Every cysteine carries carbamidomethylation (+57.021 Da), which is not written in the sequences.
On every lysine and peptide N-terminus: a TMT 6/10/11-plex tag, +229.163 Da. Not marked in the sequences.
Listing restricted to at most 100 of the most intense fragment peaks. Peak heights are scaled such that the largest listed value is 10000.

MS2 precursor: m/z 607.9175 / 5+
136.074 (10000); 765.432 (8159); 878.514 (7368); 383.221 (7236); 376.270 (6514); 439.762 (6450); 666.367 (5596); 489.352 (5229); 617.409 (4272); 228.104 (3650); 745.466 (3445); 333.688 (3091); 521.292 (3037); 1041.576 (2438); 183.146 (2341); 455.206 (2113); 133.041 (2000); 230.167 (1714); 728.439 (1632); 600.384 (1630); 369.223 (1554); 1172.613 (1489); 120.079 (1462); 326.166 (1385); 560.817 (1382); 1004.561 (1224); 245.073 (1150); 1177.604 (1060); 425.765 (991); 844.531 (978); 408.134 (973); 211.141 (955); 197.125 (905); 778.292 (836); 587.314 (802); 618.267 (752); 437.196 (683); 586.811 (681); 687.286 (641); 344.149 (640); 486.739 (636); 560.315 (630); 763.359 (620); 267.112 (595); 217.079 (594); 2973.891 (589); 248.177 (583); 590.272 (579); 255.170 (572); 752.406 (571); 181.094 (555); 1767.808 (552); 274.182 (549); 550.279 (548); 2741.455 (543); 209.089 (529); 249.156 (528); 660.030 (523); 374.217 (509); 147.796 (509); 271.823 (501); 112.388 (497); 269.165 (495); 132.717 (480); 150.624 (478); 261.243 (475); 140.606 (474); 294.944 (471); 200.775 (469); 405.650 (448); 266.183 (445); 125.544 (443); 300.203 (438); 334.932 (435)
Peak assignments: [(376.270, "y1 +K"), (489.352, "y2 +L"), (617.409, "y3 +Q"), (745.466, "y4 +Q"), (844.531, "y5 +V"), (1004.561, "y6 +C"), (269.165, "b3^2+ +HGL"), (666.367, "b4 +E"), (333.688, "b4^2+"), (765.432, "b5 +V"), (383.221, "b5^2+"), (878.514, "b6 +I"), (439.762, "b6^2+"), (1041.576, "b7 +Y"), (521.292, "b7^2+"), (1172.613, "b8 +M"), (586.811, "b8^2+"), (600.384, "y3-17"), (728.439, "y4-17"), (374.217, "b5-18^2+"), (183.146, "int. PI-28"), (211.141, "int. PI"), (217.079, "int. DE-28"), (245.073, "int. DE"), (326.166, "int. PID"), (408.134, "int. DEY"), (455.206, "int. EPID"), (618.267, "int. PIDEY"), (778.292, "int. PIDEYC"), (133.041, "imm C(cam)"), (136.074, "imm Y"), (230.167, "intact tag"), (587.314, "b8^2+ iso1")]
Interpretation: HGLEVIYMIEPIDEYCVQQLK - 0.99
Modifications: only the fixed ones
Molecular formula: C132[13C]8H221N29[15N]2O39S2
Theoretical neutral mass: 3034.5913 Da
Mass error: -13.2 ppm
Matched intensity: 77%
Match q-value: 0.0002
Measured neutral mass: 3034.551 Da
Order not shown by the fragments: H1-L3, I9-Y15

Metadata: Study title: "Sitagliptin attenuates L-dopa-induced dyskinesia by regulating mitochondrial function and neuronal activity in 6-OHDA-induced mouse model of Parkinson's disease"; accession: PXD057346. The sample was prepared from Mus musculus. The study tests whether sitagliptin, an antidiabetic drug, reduces L-dopa-induced dyskinesia in a mouse model of Parkinson's disease made by unilateral 6-OHDA lesion. Lesioned mice received L-dopa with vehicle or with sitagliptin for 11 days, and striatal proteomes were compared by TMT 11-plex labelling with high-pH fractionation. Sample details: run type: fraction series; material: striatum; mixed conditions: vehicle + L-dopa and sitagliptin + L-dopa; fraction: fraction 03. Digest: trypsin. The measurements used Orbitrap Exploris 240 as the mass spectrometer and HCD for fragmentation.